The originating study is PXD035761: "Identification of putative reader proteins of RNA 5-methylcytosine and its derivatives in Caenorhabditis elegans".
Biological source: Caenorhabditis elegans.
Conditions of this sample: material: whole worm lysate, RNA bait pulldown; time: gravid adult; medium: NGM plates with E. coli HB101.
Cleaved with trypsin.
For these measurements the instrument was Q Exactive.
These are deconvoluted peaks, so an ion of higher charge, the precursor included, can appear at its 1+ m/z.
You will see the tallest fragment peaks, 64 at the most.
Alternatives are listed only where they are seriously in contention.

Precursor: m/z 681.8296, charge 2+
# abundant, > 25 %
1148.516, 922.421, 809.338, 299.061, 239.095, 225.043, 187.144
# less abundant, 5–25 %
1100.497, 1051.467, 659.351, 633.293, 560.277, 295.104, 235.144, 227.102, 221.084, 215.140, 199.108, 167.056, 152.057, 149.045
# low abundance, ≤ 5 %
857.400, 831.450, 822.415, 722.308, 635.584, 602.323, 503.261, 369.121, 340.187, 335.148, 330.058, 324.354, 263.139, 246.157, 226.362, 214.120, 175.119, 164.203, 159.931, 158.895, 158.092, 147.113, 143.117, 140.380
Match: TLPELSC[+57.0215]QVC[+57.0215]R, secure, 99%
Mods: carbamidomethylation on C7 and carbamidomethylation on C10 | Elemental formula: C55H95N17O19S2 | Monoisotopic mass: 1361.6432 Da | Precursor mass error: +1.1 ppm | Share of listed intensity explained: 41% | Bond coverage: 7 of 10 | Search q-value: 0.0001 | Measured neutral mass: 1361.645 Da | Order not fixed by the main ion series: T1-L2, C7-V9
Matched peaks: 175.119 y1 | 335.148 y2 | 722.308 y5 | 809.338 y6 | 922.421 y7 | 1051.467 y8 | 1148.516 y9 | 215.140 b2 | 158.092 y1-NH3 | 187.144 a2 | 340.187 LPE internal